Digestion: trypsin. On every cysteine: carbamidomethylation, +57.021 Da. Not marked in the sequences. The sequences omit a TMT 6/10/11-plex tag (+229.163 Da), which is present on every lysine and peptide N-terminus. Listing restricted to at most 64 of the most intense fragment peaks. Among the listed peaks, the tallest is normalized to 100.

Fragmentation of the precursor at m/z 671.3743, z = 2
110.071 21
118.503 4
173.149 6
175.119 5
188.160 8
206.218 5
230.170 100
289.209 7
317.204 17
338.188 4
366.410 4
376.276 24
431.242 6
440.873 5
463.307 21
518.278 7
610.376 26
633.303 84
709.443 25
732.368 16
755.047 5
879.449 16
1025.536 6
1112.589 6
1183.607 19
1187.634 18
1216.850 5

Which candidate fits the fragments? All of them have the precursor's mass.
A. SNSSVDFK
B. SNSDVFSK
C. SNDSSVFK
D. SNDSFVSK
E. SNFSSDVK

Choose B, SNSDVFSK. Matched b and y ions: 5 for A, 11 for B, 6 for C, 8 for D and 4 for E.

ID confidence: 99%
Labelled peaks: 230.170 intact tag; 289.209 a1; 317.204 b1; 376.276 y1; 431.242 b2; 463.307 y2; 518.278 b3; 610.376 y3; 633.303 b4; 709.443 y4; 732.368 b5; 879.449 b6; 1025.536 y7